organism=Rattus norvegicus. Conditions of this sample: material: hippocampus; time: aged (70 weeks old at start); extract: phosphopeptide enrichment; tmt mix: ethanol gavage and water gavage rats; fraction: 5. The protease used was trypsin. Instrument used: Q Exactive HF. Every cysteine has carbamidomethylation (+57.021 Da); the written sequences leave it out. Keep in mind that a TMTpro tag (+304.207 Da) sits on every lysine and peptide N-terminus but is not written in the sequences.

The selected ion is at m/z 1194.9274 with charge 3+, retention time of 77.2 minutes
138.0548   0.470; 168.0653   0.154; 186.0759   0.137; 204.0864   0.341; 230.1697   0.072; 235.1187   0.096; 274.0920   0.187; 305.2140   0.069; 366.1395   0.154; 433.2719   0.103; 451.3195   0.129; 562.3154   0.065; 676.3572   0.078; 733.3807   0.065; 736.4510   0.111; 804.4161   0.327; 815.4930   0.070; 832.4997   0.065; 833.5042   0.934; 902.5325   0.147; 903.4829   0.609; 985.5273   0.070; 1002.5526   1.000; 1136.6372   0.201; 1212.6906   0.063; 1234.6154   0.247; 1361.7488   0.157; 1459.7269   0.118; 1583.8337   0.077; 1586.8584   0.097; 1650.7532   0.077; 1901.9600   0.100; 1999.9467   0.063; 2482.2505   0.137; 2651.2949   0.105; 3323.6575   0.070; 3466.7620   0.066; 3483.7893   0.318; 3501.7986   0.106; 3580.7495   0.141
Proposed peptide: QENGAVVPLQAGDGEEGPAPQPHS[+79.9663]PPSTK
Match confidence: 99%
Also possible: none
Modifications: phosphorylation on S24
Calculated mass: 3581.7649 Da
Precursor error: -1.2 ppm
Intensity explained: 66%
Bond coverage: 14 of 28
Protein: Proline-rich transmembrane protein 2 (Prrt2, D3ZFB6)
Location: 183-211
Stretches of unproven order: P8-L9, Q10-D13, G14-A19, P20-Q21, P22-S24, P26-T28
Fragment ions:
- b7, 1002.5526
- y5, 833.5042
- b6, 903.4829
- b5, 804.4161
- y8, 1234.6154
- y8-H3PO4, 1136.6372
- y10-H3PO4, 1361.7488
- y6-H3PO4, 902.5325
- y1, 451.3195
- y10, 1459.7269
- y4, 736.4510
- b1, 433.2719
- y16-H3PO4, 1901.9600
- y13-H3PO4, 1586.8584
- int. PH, 235.1187
- b3, 676.3572
- b13, 1583.8337
- b7-NH3, 985.5273
- y5-H2O, 815.4930
- intact tag, 305.2140
- b4, 733.3807
- b2, 562.3154
- b9, 1212.6906
- y16, 1999.9467